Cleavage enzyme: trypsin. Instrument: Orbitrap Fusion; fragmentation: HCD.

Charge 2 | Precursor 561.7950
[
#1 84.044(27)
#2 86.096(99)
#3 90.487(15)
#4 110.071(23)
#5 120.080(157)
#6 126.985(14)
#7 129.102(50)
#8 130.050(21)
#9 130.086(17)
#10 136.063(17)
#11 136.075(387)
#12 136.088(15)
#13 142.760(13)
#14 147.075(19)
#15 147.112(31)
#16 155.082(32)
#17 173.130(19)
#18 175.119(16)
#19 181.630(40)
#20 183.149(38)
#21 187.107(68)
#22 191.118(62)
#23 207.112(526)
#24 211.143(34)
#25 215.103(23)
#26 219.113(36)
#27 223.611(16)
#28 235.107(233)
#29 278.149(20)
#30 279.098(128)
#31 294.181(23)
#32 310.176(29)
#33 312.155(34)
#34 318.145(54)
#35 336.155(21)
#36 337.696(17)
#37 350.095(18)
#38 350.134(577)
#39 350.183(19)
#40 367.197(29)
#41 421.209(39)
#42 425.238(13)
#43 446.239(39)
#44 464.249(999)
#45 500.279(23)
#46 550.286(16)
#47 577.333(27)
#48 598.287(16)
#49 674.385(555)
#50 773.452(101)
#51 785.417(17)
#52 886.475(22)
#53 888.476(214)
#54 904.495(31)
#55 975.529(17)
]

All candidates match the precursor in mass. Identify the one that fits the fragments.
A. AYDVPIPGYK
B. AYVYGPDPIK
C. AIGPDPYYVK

A, i.e. AYDVPIPGYK. Matched b and y ion counts: 11 for A, 3 for B and 1 for C.

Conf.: 99%
Fragment annotation:
m/z 464.249: y(4)+
m/z 350.134: b(3)+
m/z 674.385: y(6)+
m/z 207.112: a(2)+
m/z 136.075: immonium Y
m/z 235.107: b(2)+
m/z 888.476: y(8)+
m/z 279.098: int(YD)
m/z 773.452: y(7)+
m/z 86.096: immonium L/I
m/z 187.107: int(DV-CO)
m/z 318.145: int(PGY)
m/z 129.102: y(1)-H2O+
m/z 446.239: y(4)-H2O+
m/z 183.149: int(PI-CO)
m/z 211.143: int(PI)
m/z 312.155: int(DVP)
m/z 155.082: int(PG)
m/z 147.112: y(1)+
m/z 367.197: y(3)+
m/z 310.176: y(2)+
m/z 577.333: y(5)+
m/z 215.103: int(DV)
m/z 130.086: y(1)-NH3+
m/z 337.696: y(6)++
m/z 425.238: int(DVPI)